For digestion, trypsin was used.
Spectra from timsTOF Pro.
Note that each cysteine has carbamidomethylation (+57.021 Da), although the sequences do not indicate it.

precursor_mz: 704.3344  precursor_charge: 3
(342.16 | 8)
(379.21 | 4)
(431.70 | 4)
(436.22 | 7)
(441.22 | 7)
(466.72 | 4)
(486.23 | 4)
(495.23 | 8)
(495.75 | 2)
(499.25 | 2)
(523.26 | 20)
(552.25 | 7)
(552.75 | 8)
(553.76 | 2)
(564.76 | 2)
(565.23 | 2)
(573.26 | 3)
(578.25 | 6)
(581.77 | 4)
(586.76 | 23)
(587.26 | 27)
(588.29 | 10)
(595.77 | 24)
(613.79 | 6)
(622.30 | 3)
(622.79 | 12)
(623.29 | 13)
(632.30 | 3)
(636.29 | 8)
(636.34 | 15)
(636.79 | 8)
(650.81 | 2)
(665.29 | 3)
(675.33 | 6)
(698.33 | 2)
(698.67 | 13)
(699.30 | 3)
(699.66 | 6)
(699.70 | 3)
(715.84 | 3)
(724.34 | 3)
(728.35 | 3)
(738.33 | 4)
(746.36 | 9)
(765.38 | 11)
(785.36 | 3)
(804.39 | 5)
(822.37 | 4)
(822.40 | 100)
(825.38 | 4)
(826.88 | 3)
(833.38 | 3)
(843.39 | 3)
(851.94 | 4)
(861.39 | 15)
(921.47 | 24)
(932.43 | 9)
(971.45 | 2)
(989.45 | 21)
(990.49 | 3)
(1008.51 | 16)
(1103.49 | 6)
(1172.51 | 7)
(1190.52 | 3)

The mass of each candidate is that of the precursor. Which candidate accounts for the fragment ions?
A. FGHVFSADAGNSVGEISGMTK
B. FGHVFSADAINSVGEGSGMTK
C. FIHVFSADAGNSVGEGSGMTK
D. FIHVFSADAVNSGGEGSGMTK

Option A. Per candidate, the matched b and y ions number 23 for A, 11 for B, 4 for C and 4 for D.

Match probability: 0.99
Ions assigned:
342.16,b3
379.21,y3
436.22,y4
441.22,b4
466.72,b9++
486.23,b10-H2O++
495.23,b10++
495.75,y10-H2O++
523.26,y5
552.25,b11++
552.75,b11++ isotope
581.77,y12-NH3++
586.76,b12-H2O++
587.26,b12-NH3++
588.29,b5
595.77,b12++
636.29,b13-H2O++
636.34,y6
636.79,b13-NH3++
665.29,b14-NH3++
675.33,b6
698.33,precursor-H2O+++
698.67,precursor-NH3+++
728.35,b7-H2O
738.33,b15++
746.36,b7
765.38,y7
804.39,y8-H2O
822.40,y8
826.88,y17-H2O++
843.39,b8-H2O
861.39,b8
921.47,y9
932.43,b9
971.45,b10-H2O
989.45,b10
990.49,y10-H2O
1008.51,y10
1103.49,b11
1172.51,b12-H2O
1190.52,b12